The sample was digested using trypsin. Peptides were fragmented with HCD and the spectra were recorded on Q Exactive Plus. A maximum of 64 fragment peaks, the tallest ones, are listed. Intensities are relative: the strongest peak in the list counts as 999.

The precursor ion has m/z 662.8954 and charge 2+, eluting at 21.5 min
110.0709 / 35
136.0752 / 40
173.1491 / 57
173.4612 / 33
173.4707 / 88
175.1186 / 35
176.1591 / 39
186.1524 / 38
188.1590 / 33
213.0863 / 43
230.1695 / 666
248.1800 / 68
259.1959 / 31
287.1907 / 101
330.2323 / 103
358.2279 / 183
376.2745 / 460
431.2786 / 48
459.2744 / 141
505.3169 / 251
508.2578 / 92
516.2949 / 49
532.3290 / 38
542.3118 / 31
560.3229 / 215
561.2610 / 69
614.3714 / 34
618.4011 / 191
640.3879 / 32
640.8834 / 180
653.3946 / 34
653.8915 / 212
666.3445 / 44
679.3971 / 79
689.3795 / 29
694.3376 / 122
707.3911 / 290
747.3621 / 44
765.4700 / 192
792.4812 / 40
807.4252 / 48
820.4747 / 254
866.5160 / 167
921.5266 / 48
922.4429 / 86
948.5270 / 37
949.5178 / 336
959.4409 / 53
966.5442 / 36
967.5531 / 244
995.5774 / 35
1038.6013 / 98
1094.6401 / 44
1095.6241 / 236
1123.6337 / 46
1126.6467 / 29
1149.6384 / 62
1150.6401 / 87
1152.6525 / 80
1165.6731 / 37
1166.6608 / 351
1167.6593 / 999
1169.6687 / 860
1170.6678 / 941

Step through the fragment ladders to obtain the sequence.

A precursor at m/z 662.8954 with charge 2+ means a neutral mass of 1323.776 Da.

In the y series, reading runs from the C-terminus and begins at water plus a proton (19.018):
y1 376.2745: +357.2567 = K(+229.16)
y2 505.3169: +129.0424 = E
y3 618.4011: +113.0842 = L/I
y4 765.4700: +147.0689 = F
y5 866.5160: +101.0460 = T
y7 1038.6013: +172.0853 = possibly A + T
MH+ exceeds the last y ion by 286.18, corresponding to G with the terminal +229.16

Beginning at a proton (1.007), read the b ions from the N-terminus:
b1 287.1907: +286.1834 = G with the terminal +229.16
b2 358.2279: +71.0372 = A
b3 459.2744: +101.0465 = T
b4 560.3229: +101.0485 = T
b5 707.3911: +147.0682 = F
b6 820.4747: +113.0836 = L/I
b7 949.5178: +129.0431 = E
Step from the last b ion to MH+ less water: 357.26 = K(+229.16)

We match the spectrum to (tmt)-GATTFLEK(tmt), calculated mass 1323.780 Da. Note that the steps do not separate L from I.

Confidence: almost certain, 99%
Interpreted peaks:
376.2745,y1
505.3169,y2
618.4011,y3
765.4700,y4
866.5160,y5
1038.6013,y7
287.1907,b1
358.2279,b2
459.2744,b3
560.3229,b4
707.3911,b5
820.4747,b6
949.5178,b7
542.3118,b4-H2O
689.3795,b5-H2O
259.1959,a1
330.2323,a2
431.2786,a3
532.3290,a4
679.3971,a5
792.4812,a6
921.5266,a7
653.8915,precursor-H2O 2+
230.1695,intact tag